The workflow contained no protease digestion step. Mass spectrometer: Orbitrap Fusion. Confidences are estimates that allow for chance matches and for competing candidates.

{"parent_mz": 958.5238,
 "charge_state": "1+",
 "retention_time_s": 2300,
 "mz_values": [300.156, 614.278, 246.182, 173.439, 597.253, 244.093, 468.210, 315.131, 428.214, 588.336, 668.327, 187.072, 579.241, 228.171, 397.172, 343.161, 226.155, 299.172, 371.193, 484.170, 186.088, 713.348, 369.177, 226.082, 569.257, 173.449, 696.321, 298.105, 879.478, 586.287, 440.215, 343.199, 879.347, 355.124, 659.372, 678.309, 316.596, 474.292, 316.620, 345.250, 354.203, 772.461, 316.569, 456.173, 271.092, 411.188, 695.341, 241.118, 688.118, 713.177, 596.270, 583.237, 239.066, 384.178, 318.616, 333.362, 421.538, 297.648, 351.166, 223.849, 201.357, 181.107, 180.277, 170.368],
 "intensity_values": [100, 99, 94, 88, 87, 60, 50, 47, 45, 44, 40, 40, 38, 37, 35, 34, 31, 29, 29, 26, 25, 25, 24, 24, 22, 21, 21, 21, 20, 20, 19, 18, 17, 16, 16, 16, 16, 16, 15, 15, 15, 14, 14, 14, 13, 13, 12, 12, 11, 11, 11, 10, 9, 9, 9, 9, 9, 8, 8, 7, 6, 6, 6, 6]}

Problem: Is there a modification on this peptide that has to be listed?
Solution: No, none.

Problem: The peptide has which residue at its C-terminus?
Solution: V (valine).

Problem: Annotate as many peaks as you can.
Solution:
246.182: y2
345.250: y3
474.292: y4
588.336: y5
659.372: y6
772.461: y7
187.072: b2
300.156: b3
371.193: b4
614.278: b6
713.348: b7
228.171: y2-H2O
468.210: b5-NH3
596.270: b6-H2O
597.253: b6-NH3
695.341: b7-H2O
696.321: b7-NH3
343.199: a4
586.287: a6
299.172: int(LAN)
315.131: int(ANE)
343.161: int(NEV)
428.214: int(ELAN)

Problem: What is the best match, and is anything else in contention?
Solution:
1) GELANEVKV, 99%

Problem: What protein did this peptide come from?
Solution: Myosin-9 (MYH9, P35579), residues 1227 to 1235.

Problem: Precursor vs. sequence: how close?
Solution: Calc. m/z 958.5204, error +3.6 ppm.